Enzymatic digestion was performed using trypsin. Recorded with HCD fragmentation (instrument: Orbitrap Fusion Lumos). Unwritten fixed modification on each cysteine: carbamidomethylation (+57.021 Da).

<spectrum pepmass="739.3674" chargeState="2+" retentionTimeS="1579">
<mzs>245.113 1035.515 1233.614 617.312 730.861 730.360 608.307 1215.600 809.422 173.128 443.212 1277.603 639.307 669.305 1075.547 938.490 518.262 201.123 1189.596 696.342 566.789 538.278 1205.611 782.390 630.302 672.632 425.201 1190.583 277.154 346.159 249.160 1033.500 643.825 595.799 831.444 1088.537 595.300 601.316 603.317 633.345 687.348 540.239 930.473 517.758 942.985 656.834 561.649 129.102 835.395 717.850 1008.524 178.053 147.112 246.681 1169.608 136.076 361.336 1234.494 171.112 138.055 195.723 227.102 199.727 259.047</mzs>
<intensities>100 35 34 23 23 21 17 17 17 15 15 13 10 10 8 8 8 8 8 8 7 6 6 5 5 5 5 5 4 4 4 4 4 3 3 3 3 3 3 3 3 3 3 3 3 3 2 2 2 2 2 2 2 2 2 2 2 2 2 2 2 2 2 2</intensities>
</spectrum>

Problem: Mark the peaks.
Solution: 245.113 = y2, 346.159 = y3, 443.212 = y4, 669.305 = y6, 782.390 = y7, 938.490 = y8, 1075.547 = y9, 538.278 = y9(2+), 1190.583 = y10, 1277.603 = y11, 639.307 = y11(2+), 201.123 = b2, 540.239 = b5, 696.342 = b6, 809.422 = b7, 1035.515 = b9, 518.262 = b9(2+), 566.789 = b10(2+), 1233.614 = b11, 617.312 = b11(2+), 227.102 = y2-18, 425.201 = y4-18, 630.302 = y11-18(2+), 1215.600 = b11-18, 608.307 = b11-18(2+), 656.834 = b12-18(2+), 173.128 = a2, 730.360 = p-18(2+), 730.861 = p-18(2+) M+1

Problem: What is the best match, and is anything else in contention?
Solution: SISDHRLPEPTPE
ID confidence: 0.99

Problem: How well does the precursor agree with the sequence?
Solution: Calculated m/z 739.3677 implies an error of -0.4 ppm.

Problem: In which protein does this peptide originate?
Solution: MDIS1-interacting receptor like kinase 2 (MIK2, Q8VZG8), residues 999 to 1011; the same sequence is also encoded elsewhere (other genes: 3).

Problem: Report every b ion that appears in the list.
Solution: b2, b5, b6, b7, b9, b10 and b11.

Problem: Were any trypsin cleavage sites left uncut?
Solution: 1, after R6.